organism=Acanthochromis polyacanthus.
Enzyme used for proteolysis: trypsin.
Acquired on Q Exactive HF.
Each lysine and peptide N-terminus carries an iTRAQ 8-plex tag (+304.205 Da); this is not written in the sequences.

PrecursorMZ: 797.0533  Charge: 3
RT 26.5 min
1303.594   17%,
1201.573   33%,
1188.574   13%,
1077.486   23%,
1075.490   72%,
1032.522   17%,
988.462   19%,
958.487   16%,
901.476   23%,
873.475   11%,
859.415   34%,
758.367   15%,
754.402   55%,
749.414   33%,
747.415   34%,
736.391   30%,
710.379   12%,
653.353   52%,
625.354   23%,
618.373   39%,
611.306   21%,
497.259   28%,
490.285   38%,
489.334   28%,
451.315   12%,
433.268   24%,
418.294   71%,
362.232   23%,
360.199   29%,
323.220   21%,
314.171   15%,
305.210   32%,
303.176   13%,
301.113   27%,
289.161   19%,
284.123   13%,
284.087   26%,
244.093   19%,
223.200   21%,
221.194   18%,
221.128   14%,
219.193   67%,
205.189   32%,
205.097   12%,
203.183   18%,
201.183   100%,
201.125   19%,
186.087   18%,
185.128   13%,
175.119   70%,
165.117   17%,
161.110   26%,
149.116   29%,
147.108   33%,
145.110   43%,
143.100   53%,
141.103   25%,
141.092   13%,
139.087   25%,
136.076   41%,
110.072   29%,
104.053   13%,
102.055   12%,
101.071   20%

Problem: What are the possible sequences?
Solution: GAGYTFGQDISETFNHANR (confidence 99%)

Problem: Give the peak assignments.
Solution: y9 1075.49, y1 175.12, b5 754.40, b4 653.35, imm(Y) 136.08, b3 490.29, y7 859.42, b9 1201.57, tag ion 305.21, b5-H2O 736.39, y3 360.20, imm(H) 110.07, y4 497.26, internal GQD 301.11, b2 433.27, b6 901.48, b1 362.23, y5 611.31, imm(Q) 101.07, y8 988.46, y2 289.16, y11 1303.59, b7 958.49, y6 758.37, y10 1188.57, imm(E) 102.06, a6 873.48